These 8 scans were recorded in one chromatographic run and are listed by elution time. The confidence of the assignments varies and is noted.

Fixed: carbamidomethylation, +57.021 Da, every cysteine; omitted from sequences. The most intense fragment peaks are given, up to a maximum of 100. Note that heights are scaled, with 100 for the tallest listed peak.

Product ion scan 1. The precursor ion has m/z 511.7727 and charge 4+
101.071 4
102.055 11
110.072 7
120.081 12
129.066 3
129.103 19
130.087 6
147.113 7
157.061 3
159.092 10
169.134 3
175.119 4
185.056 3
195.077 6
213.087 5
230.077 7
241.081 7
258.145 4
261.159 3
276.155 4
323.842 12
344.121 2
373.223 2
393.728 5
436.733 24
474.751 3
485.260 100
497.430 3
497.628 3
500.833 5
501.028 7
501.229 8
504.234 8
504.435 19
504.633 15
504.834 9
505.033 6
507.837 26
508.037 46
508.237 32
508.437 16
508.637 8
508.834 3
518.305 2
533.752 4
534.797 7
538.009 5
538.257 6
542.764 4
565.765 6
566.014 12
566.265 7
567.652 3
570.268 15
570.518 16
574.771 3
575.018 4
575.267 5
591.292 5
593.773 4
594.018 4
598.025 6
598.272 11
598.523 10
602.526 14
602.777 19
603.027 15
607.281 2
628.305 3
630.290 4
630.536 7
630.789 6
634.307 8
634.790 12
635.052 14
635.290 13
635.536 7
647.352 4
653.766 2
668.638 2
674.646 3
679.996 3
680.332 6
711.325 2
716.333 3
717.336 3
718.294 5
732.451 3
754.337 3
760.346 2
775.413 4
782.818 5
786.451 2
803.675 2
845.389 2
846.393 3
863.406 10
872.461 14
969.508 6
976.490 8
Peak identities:
- 175.119: y1
- 518.305: y4
- 647.352: y5
- 775.413: y6
- 872.461: y7
- 436.733: y7(2+)
- 969.508: y8
- 485.260: y8(2+)
- 323.842: y8(3+)
- 534.797: y9(2+)
- 567.652: y14(3+)
- 230.077: b2
- 344.121: b3
- 716.333: b6
- 863.406: b7
- 976.490: b8
- 845.389: b7-18
- 373.223: internal-PFK
- 732.451: internal-PFKFLV
- 101.071: Q immonium
- 102.055: E immonium
- 120.081: F immonium
ID: N[Deamidated]NNPFKFLVPPQESQKR
Match confidence: 60%
Other possibilities: NN[Deamidated]NPFKFLVPPQESQKR (prob. 40%)
Neutral mass: 2043.062 Da

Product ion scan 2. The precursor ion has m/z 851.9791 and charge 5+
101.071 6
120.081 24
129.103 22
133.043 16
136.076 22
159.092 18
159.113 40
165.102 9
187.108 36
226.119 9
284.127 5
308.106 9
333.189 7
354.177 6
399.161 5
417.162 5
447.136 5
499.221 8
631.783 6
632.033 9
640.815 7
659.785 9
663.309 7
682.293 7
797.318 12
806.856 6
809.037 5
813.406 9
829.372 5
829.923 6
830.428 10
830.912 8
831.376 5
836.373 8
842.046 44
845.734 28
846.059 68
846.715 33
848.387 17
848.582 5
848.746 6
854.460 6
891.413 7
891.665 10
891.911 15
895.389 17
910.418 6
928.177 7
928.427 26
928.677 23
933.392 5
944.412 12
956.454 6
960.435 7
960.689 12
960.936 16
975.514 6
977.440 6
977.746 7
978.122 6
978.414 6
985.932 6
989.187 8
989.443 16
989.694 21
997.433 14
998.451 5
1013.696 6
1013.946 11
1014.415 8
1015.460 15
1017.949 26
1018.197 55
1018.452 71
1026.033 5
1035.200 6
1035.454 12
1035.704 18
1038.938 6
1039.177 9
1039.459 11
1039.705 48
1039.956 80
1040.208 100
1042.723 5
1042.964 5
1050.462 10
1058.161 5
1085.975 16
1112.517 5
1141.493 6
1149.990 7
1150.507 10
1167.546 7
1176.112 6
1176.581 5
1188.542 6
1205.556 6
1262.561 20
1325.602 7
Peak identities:
- 333.189: y3
- 928.427: y8
- 1015.460: y9
- 1150.507: y21(2+)
- 977.746: y26(3+)
- 1058.161: y28(3+)
- 1112.517: y29(3+)
- 1188.542: y31(3+)
- 187.108: b2
- 417.162: b4
- 1325.602: b11
- 663.309: b11(2+)
- 682.293: y6-18
- 797.318: y7-18
- 399.161: y7-18(2+)
- 910.418: y8-18
- 997.433: y9-18
- 499.221: y9-18(2+)
- 1167.546: y11-18
- 640.815: y12-18(2+)
- 806.856: y15-18(2+)
- 985.932: y18-18(2+)
- 1050.462: y19-18(2+)
- 1085.975: y20-18(2+)
- 1141.493: y21-18(2+)
- 284.127: b3-18
- 159.113: a2
- 848.387: p-18(5+)
- 848.582: p-17(5+)
- 447.136: internal-SDDE
- 101.071: Q immonium
- 120.081: F immonium
- 133.043: C(cam) immonium
- 136.076: Y immonium
ID: VSDDEFNNYKLVFCPQQ[Ammonia-loss]AEDDKCGDIGISIDHDDGTR
Match confidence: 20%
Other possibilities: VSDDEFNNYKLVFCPQ[Ammonia-loss]QAEDDKCGDIGISIDHDDGTR (prob. 10%); anything else (prob. 70%)
Neutral mass: 4254.859 Da

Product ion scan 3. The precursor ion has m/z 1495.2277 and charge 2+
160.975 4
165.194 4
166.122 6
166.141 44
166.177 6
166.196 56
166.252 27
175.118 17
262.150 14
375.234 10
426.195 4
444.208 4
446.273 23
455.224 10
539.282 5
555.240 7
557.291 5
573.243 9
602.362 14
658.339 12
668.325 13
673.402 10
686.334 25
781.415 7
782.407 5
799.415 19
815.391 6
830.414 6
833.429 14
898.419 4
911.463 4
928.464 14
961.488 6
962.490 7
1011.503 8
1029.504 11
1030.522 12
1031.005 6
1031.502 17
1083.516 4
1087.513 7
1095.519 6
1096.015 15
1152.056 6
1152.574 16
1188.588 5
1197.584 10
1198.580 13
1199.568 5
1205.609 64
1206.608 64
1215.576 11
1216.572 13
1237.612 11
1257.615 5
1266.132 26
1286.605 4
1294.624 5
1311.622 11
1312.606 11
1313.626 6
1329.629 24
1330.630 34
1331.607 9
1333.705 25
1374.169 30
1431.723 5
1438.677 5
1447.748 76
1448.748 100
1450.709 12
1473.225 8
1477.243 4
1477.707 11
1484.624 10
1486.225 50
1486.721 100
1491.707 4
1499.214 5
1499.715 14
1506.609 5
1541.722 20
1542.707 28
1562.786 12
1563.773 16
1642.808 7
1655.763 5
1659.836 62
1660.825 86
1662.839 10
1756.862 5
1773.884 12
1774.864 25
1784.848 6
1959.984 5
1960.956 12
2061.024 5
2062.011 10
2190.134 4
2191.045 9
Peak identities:
- 175.118: y1
- 262.150: y2
- 375.234: y3
- 446.273: y4
- 602.362: y6
- 673.402: y7
- 833.429: y8
- 961.488: y9
- 1205.609: y11
- 1333.705: y12
- 1447.748: y13
- 1562.786: y14
- 1659.836: y15
- 830.414: y15(2+)
- 1774.864: y16
- 1960.956: y17
- 2062.011: y18
- 1031.502: y18(2+)
- 2191.045: y19
- 1096.015: y19(2+)
- 1152.574: y20(2+)
- 1237.612: y22(2+)
- 1266.132: y23(2+)
- 1374.169: y25(2+)
- 1438.677: y26(2+)
- 573.243: b6
- 686.334: b7
- 799.415: b8
- 928.464: b9
- 1029.504: b10
- 1215.576: b11
- 1330.630: b12
- 1542.707: b14
- 1784.848: b16
- 1188.588: y11-17
- 1642.808: y15-17
- 1756.862: y16-18
- 1087.513: y19-17(2+)
- 1257.615: y23-17(2+)
- 555.240: b6-18
- 668.325: b7-18
- 781.415: b8-18
- 1011.503: b10-18
- 1197.584: b11-18
- 1312.606: b12-18
- 658.339: a7
- 1486.225: p-18(2+)
- 1486.721: p-17(2+)
- 455.224: internal-PN[Deamidated]NK
- 1198.580: b11-18 isotope
- 1206.608: y11 isotope
- 1216.572: b11 isotope
- 1448.748: y13 isotope
ID: IESEGGLIETWN[Deamidated]PN[Deamidated]NKPFQCAGVALSR
Match confidence: 85%
Other possibilities: IESEGGLIETWNPN[Deamidated]N[Deamidated]KPFQCAGVALSR (prob. 10%)
Monoisotopic mass: 2988.4287 Da
Neutral mass: 2988.441 Da

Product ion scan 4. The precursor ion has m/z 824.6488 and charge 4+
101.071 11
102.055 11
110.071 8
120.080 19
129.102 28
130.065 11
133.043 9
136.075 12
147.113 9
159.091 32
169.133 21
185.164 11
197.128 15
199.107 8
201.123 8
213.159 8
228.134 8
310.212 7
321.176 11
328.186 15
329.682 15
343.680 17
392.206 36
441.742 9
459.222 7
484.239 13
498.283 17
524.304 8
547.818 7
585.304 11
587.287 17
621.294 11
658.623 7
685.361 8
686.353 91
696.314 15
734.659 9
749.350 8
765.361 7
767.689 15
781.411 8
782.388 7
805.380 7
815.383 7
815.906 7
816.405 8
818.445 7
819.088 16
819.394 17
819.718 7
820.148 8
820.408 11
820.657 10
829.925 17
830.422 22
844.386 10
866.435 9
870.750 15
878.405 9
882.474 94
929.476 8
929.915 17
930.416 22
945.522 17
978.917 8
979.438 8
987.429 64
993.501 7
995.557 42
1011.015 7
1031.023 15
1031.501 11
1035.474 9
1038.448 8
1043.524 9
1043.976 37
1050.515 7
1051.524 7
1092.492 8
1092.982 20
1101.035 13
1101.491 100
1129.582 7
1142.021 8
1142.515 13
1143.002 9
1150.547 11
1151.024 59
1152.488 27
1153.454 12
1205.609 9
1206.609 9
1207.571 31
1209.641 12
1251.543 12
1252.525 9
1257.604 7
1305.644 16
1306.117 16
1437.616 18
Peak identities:
- 147.113: y1
- 321.176: y3
- 484.239: y4
- 621.294: y5
- 749.350: y6
- 878.405: y7
- 1038.448: y8
- 1152.488: y9
- 1251.543: y10
- 1437.616: y11
- 844.386: y13(2+)
- 929.915: y15(2+)
- 987.429: y16(2+)
- 658.623: y16(3+)
- 1043.976: y17(2+)
- 696.314: y17(3+)
- 1101.491: y18(2+)
- 734.659: y18(3+)
- 1151.024: y19(2+)
- 767.689: y19(3+)
- 1207.571: y20(2+)
- 805.380: y20(3+)
- 1305.644: y22(2+)
- 870.750: y22(3+)
- 199.107: b2
- 459.222: b4
- 587.287: b5
- 686.353: b6
- 882.474: b8
- 995.557: b9
- 1209.641: b11
- 1129.582: b20(2+)
- 1050.515: b27(3+)
- 129.102: y1-18
- 978.917: y16-17(2+)
- 1035.474: y17-17(2+)
- 1092.492: y18-18(2+)
- 1092.982: y18-17(2+)
- 1142.021: y19-18(2+)
- 1142.515: y19-17(2+)
- 820.148: p-18(4+)
- 820.408: p-17(4+)
- 169.133: internal-VP-28
- 185.164: internal-VL-28
- 197.128: internal-VP
- 213.159: internal-VL
- 228.134: internal-QV
- 310.212: internal-PVL
- 328.186: internal-LVD
- 524.304: internal-PVLVD
- 585.304: internal-PLM[Oxidation]QV
- 101.071: Q immonium
- 102.055: E immonium
- 110.071: H immonium
- 133.043: C(cam) immonium
- 136.075: Y immonium
- 159.091: W immonium
- 820.657: p-17(4+) isotope
- 930.416: y15(2+) isotope
ID: TPLM[Oxidation]QVPVLVDLN[Deamidated]GNHLWVNCEQHYSSK
Match confidence: 90%
Other possibilities: TPLM[Oxidation]QVPVLVDLNGN[Deamidated]HLWVNCEQHYSSK (prob. 5%)
Monoisotopic mass: 3294.5802 Da
Neutral mass: 3294.566 Da

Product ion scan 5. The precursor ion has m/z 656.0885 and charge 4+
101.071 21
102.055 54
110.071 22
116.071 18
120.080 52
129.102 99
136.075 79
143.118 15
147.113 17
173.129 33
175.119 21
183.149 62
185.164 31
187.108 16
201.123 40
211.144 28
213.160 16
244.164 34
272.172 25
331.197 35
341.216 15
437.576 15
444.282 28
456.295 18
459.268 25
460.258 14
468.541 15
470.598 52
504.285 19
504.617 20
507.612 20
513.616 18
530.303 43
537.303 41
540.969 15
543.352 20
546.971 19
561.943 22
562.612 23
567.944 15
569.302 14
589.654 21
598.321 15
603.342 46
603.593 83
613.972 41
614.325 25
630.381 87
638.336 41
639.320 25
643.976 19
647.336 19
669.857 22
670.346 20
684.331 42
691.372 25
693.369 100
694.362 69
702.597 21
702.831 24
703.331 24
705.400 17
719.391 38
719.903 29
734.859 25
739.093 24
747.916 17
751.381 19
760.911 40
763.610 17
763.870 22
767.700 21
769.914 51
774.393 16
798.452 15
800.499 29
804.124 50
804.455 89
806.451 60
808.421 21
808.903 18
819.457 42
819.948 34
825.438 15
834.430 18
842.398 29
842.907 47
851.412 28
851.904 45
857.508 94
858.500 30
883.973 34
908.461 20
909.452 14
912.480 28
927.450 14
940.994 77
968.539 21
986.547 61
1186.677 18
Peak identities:
- 175.119: y1
- 459.268: y4
- 530.303: y5
- 693.369: y6
- 806.451: y7
- 691.372: b6
- 851.904: b15(2+)
- 842.907: b15-18(2+)
- 110.071: H immonium
- 120.080: F immonium
- 136.075: Y immonium
ID: KNAMFVPHYN[Deamidated]LNANSIIYALNGR
Match confidence: 35%
Other possibilities: KNAMFVPHYNLN[Deamidated]ANSIIYALNGR (prob. 30%); KNAMFVPHYNLNAN[Deamidated]SIIYALNGR (prob. 10%); KN[Deamidated]AMFVPHYNLNANSIIYALNGR (prob. 10%); anything else (prob. 15%)
Neutral mass: 2620.325 Da

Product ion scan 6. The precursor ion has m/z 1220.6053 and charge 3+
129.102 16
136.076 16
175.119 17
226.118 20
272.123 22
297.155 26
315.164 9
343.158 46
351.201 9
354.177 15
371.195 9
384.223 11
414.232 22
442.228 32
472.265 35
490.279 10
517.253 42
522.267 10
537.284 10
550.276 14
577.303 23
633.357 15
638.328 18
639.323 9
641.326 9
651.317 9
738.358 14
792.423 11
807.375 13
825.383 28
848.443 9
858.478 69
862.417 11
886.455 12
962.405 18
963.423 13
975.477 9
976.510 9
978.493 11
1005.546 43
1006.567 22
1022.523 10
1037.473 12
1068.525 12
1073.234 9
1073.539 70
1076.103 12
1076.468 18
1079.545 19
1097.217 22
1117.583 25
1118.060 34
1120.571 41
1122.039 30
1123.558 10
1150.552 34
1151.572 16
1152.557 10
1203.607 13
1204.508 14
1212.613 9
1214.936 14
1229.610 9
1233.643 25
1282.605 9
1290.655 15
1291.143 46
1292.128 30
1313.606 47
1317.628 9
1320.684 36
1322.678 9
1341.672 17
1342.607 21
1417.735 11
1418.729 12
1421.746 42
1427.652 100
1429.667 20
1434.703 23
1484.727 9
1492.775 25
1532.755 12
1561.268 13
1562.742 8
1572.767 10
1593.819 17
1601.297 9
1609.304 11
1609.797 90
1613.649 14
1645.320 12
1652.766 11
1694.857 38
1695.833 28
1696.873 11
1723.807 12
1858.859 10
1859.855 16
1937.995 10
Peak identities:
- 175.119: y1
- 517.253: y4
- 962.405: y8
- 1562.742: y13
- 1859.855: y16
- 1122.039: y20(2+)
- 1291.143: y23(2+)
- 1341.672: y24(2+)
- 1434.703: y25(2+)
- 1532.755: y27(2+)
- 1561.268: y28(2+)
- 1609.797: y29(2+)
- 1645.320: y30(2+)
- 1694.857: y31(2+)
- 272.123: b3
- 371.195: b4
- 442.228: b5
- 792.423: b9
- 978.493: b10
- 1079.545: b11
- 1417.735: b14
- 1282.605: y23-17(2+)
- 1601.297: y29-17(2+)
- 976.510: b20-17(2+)
- 414.232: a5
- 1214.936: p-17(3+)
- 226.118: internal-APG
- 297.155: internal-QPA
- 351.201: internal-PGPV
- 384.223: internal-PASK
- 537.284: internal-PGPVW
- 638.328: internal-PGPVWT
- 1418.729: b14 isotope
ID: VN[Deamidated]GVAPGPVWTPIQPASKPAEMIQN[Deamidated]LGCEVPMNR
Match confidence: 55%
Other possibilities: VN[Deamidated]GVAPGPVWTPIQPASKPAEMIQ[Deamidated]NLGCEVPMNR (prob. 30%); anything else (prob. 15%)
Neutral mass: 3658.794 Da

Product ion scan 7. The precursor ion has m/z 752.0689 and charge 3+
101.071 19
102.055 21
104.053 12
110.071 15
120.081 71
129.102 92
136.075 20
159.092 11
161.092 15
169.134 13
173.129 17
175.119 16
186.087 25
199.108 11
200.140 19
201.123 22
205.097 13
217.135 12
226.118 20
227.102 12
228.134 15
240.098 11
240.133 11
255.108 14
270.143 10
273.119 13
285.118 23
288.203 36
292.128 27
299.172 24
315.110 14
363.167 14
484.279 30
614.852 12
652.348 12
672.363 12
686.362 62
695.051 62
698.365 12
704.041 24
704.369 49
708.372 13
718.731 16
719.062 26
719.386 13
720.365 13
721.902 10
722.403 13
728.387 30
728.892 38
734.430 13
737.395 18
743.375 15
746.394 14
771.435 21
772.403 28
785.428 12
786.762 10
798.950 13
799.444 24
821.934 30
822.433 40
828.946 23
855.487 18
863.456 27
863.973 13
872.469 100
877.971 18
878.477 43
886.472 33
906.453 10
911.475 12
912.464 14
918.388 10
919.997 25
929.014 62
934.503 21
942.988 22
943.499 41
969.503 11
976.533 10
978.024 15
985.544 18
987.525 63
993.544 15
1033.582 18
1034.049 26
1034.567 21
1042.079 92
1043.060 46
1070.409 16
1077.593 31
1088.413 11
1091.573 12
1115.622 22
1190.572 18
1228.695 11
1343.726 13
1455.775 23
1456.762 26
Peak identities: none
ID: no confident match
Neutral mass: 2253.185 Da

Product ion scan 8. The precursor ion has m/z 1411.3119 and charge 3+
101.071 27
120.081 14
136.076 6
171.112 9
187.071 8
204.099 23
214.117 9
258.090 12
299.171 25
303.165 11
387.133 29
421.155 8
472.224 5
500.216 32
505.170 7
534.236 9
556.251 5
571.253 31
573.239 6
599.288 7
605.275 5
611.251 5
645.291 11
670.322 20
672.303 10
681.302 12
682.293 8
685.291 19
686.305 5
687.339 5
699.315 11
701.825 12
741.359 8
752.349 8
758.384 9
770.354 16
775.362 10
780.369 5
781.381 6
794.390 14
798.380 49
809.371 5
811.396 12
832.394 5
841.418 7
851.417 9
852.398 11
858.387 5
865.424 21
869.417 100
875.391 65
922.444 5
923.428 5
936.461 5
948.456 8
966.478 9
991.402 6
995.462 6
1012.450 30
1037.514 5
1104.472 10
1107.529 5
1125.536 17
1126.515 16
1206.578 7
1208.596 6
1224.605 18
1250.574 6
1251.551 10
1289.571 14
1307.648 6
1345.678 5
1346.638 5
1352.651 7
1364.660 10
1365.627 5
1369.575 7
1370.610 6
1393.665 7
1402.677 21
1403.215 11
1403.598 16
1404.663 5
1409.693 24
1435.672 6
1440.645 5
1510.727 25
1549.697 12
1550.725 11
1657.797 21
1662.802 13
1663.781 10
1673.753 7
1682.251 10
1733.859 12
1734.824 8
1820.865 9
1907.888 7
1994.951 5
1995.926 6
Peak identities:
- 204.099: y2
- 303.165: y3
- 875.391: y9
- 1012.450: y10
- 1125.536: y11
- 1224.605: y12
- 1352.651: y13
- 1409.693: y14
- 1510.727: y15
- 1657.797: y16
- 1820.865: y17
- 1907.888: y18
- 1682.251: y30(2+)
- 171.112: b2
- 299.171: b3
- 556.251: b5
- 685.291: b6
- 798.380: b7
- 869.417: b8
- 966.478: b9
- 1126.515: b10
- 1289.571: b11
- 1549.697: b13
- 1662.802: b14
- 1733.859: b15
- 187.071: y2-17
- 811.396: y9-64
- 1345.678: y14-64
- 1673.753: y30-17(2+)
- 780.369: b7-18
- 851.417: b8-18
- 852.398: b8-17
- 948.456: b9-18
- 841.418: a8
- 214.117: internal-VN
- 258.090: internal-PC
- 387.133: internal-PCE
- 421.155: internal-PCY
- 500.216: internal-PCEI
- 505.170: internal-TCQD
- 534.236: internal-PCYL
- 571.253: internal-PCEIA
- 681.302: internal-PCYLF
- 794.390: internal-PCYLFL
- 101.071: Q immonium
- 120.081: F immonium
- 136.076: Y immonium
ID: VAQPCEIAPCYLFLATCQDSSYFTGQVLHPN[Deamidated]GGM[Oxidation]VVNA
Match confidence: 80%
Other possibilities: VAQPCEIAPCYLFLATCQDSSYFTGQVLHP[Oxidation]N[Deamidated]GGMVVNA (prob. 10%)
Neutral mass: 4230.914 Da

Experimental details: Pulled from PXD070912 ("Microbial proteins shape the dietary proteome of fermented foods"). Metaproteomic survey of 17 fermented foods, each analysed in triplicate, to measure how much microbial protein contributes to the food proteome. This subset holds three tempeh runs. The protease here was trypsin. MS instrument: Orbitrap Exploris 480 | fragmentation: HCD.